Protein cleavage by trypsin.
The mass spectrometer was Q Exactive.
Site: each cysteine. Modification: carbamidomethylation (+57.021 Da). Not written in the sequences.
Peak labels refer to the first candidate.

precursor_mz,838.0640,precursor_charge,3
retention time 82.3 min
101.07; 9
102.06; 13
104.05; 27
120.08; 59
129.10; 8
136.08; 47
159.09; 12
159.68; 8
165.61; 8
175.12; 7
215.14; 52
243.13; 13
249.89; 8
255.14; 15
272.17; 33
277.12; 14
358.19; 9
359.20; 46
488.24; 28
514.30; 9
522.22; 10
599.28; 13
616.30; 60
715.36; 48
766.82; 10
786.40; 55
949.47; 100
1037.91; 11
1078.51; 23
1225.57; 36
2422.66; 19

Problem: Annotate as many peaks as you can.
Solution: y1 at 175.12, y2 at 272.17, y3 at 359.20, y4 at 488.24, y5 at 616.30, y6 at 715.36, y6^2 at 358.19, y7 at 786.40, y8 at 949.47, y9 at 1078.51, y10 at 1225.57, b2 at 243.13, y2-NH3 at 255.14, y5-NH3 at 599.28, a1 at 102.06, a2 at 215.14, int(FE) at 277.12, imm. Q at 101.07, imm. M at 104.05, imm. F at 120.08, imm. Y at 136.08, imm. W at 159.09

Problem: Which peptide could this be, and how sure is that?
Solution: ELLGDGSWLGMQFEYAVQESPR
Confidence in the match: 99%
Other candidates: -

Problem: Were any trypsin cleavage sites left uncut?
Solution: None.

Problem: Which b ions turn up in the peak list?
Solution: b2.

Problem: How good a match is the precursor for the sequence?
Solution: That is an error of -1.5 ppm, since the calculated m/z is 838.0653.